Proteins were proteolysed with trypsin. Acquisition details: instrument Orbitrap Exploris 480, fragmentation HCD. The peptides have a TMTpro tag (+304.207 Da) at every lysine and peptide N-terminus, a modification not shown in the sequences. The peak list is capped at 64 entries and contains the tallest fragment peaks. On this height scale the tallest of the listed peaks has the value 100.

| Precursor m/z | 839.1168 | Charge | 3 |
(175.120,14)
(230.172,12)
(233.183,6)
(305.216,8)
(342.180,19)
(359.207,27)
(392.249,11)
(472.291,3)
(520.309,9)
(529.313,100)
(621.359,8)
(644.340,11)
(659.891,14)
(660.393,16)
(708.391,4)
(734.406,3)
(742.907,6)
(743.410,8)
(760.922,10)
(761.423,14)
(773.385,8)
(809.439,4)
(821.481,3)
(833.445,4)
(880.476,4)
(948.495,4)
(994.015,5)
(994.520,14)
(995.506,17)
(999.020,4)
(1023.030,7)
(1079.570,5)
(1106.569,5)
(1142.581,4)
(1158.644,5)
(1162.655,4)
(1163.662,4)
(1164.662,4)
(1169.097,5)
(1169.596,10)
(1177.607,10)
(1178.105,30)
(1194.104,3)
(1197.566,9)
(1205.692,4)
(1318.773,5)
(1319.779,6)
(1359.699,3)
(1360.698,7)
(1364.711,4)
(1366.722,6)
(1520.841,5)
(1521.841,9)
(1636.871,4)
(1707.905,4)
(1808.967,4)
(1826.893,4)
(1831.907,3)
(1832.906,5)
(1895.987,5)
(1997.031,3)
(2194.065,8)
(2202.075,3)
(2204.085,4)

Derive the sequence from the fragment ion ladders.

Precursor m/z 839.1168 at 3+ works out to 2514.329 Da neutral mass.

The y ions, taken from the C-terminus, build up from water plus a proton (19.018):
y1 175.120: +156.102 = R
y3 359.207: +184.087 = a gap consistent with P + S
y4 472.291: +113.084 = L/I
y5 529.313: +57.022 = G
y6 644.340: +115.027 = D
y7 773.385: +129.045 = E
y8 1205.692: +432.307 = K(+304.21)
y9 1318.773: +113.081 = L/I
y11 1520.841: +202.068 = a gap consistent with A + M, or C + V, or D + S
Whole peptide (MH+) minus the last y ion: 994.49 = residues left unassigned

Stepping through the b ions from the N-terminus, beginning from a proton (1.007):
b1 392.249: +391.242 = S with the terminal +304.21
b2 520.309: +128.060 = Q
b3 621.359: +101.050 = T
b4 708.391: +87.032 = S
b5 809.439: +101.048 = T
b6 880.476: +71.037 = A
b7 995.506: +115.030 = D
b9 1197.566: +202.060 = a gap consistent with A + M, or C + V, or D + S

Partial sequence: SQTSTAD<gap 202.060>LKEDGL<gap 184.087>R. I and L are not distinguished.

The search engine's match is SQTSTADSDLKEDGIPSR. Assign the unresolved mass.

The gap of 202.060 is SD, calculated 202.059.
The gap of 184.087 is PS, calculated 184.085.
Whole peptide: calculated 2514.306 Da, measured 2514.329.

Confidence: 99%
Fragment matches: 175.120: y1, 305.216: whole tag, 342.180: y3-NH3, 359.207: y3, 392.249: b1, 472.291: y4, 520.309: b2, 529.313: y5, 621.359: b3, 644.340: y6, 659.891: y9++, 660.393: y9++ M+1, 708.391: b4, 734.406: internal-KEDG, 760.922: y11++, 761.423: y11++ M+1, 773.385: y7, 809.439: b5, 833.445: precursor-NH3+++, 880.476: b6, 994.015: b13++, 995.506: b7, 1197.566: b9, 1205.692: y8, 1318.773: y9, 1319.779: y9 M+1, 1520.841: y11, 1521.841: y11 M+1